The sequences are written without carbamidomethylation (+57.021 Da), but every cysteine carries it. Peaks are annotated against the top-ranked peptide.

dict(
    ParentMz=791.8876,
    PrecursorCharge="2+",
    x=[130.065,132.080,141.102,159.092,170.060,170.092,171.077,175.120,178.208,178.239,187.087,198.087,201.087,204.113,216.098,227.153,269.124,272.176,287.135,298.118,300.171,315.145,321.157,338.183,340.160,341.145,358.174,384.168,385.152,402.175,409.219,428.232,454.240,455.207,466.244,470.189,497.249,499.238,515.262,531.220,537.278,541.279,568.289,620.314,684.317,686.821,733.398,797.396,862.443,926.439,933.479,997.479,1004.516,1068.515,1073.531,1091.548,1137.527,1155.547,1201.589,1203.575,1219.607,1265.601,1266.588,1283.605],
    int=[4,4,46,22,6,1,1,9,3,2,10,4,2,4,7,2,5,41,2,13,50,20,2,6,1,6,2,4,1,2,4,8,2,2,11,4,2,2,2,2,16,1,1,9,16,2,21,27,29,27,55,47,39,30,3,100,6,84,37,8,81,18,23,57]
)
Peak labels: 175.120 (y1 +R), 338.183 (y2 +Y), 409.219 (y3 +A), 466.244 (y4 +G), 537.278 (y5 +A), 684.317 (y6 +M(+15.99)), 797.396 (y7 +L), 926.439 (y8 +E), 997.479 (y9 +A), 499.238 (y9++), 1068.515 (y10 +A), 1155.547 (y11 +S), 1283.605 (y12 +Q), 300.171 (b2 +IW), 428.232 (b3 +Q), 515.262 (b4 +S), 321.157 (y2-NH3), 620.314 (y6-CH4SO), 733.398 (y7-CH4SO), 862.443 (y8-CH4SO), 455.207 (y8-NH3++), 933.479 (y9-CH4SO), 1004.516 (y10-CH4SO), 1091.548 (y11-CH4SO), 1137.527 (y11-H2O), 1219.607 (y12-CH4SO), 1265.601 (y12-H2O), 1266.588 (y12-NH3), 497.249 (b4-H2O), 568.289 (b5-H2O), 272.176 (a2), 198.087 (internal QS-H2O), 201.087 (internal AE), 216.098 (internal QS), 269.124 (internal QSA-H2O), 287.135 (internal QSA), 315.145 (internal WQ), 358.174 (internal QSAA), 384.168 (internal WQS-H2O), 402.175 (internal WQS), 159.092 (immonium W)
Peptide candidates:
1. IWQSAAELM(+15.99)AGAYR: 99%
Mods: oxidation on M9
Chemical formula: C70H107N19O21S
Theoretical neutral mass: 1581.7610 Da
Error: -0.2 ppm
Share of listed intensity explained: 85%
Bond coverage: 12 of 13
Species: Trichoplusia ni
Order not fixed by the main ion series: I1-W2

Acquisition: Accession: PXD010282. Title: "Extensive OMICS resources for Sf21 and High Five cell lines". The study's record names Spodoptera frugiperda and Trichoplusia ni. Conditions of this sample: strain: High Five; material: cells; extract: tryptic peptides, high pH reversed-phase prefractionated; method: MaxQuant Andromeda peak list, HCD FTMS. Proteins were subjected to digestion with trypsin. Processing: isotope clusters collapsed and converted to charge 1; other peaks left as measured.